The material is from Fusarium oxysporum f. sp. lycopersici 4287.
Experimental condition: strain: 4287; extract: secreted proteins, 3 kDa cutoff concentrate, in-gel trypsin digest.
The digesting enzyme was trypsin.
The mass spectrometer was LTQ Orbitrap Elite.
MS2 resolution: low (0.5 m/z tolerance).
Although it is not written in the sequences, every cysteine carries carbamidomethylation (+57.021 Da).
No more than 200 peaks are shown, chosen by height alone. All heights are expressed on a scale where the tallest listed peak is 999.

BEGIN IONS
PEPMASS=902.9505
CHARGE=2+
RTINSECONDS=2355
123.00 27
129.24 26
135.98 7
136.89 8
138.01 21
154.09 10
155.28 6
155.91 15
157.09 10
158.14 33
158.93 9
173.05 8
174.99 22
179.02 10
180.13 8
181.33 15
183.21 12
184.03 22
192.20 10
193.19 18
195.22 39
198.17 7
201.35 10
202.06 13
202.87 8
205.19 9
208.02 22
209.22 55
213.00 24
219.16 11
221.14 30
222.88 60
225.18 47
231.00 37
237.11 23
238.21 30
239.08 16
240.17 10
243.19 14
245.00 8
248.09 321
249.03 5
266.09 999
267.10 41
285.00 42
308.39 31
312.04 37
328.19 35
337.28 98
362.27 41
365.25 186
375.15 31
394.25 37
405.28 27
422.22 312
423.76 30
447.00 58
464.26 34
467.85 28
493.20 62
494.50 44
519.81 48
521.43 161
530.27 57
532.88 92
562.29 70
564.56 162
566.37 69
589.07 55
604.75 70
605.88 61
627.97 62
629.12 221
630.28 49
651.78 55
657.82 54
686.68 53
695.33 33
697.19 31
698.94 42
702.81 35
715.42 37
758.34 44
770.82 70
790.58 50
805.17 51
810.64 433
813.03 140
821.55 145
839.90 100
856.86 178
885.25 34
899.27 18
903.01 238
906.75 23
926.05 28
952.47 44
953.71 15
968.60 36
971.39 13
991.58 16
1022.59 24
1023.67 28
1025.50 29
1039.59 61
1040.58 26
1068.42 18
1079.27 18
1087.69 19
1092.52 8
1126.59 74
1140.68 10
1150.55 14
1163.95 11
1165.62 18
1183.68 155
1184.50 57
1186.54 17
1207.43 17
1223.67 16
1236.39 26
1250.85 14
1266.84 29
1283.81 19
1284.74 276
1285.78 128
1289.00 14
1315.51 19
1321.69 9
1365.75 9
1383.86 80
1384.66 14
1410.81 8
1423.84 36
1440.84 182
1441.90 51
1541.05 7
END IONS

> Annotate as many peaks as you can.
464.26	y(4)
1039.59	y(11)
1126.59	y(12)
1183.68	y(13)
1383.86	y(15)
1440.84	y(16)
129.24	b(2)
266.09	b(3)
365.25	b(4)
422.22	b(5)
1023.67	b(12)
158.14	y(1)-NH3
821.55	y(9)-H2O
1022.59	y(11)-NH3
1423.84	y(16)-NH3
248.09	b(3)-H2O
238.21	a(3)
337.28	a(4)
394.25	a(5)
521.43	b(6) or y(5)
1284.74	y(14) or b(15)
1040.58	y(11) 13C
1184.50	y(13) 13C
1384.66	y(15) 13C
1441.90	y(16) 13C

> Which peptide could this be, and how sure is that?
GAHVGVTGSSIGGGFGTTSR
Probability correct: 0.99

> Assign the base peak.
m/z 266.09 is labelled b(3), which refers to the first 3 residues (GAH), charge 1+.

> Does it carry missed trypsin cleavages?
No, none.

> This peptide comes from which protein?
FAD-binding PCMH-type domain-containing protein (FOXG_03535, A0A0J9ULH8), residues 155 to 174.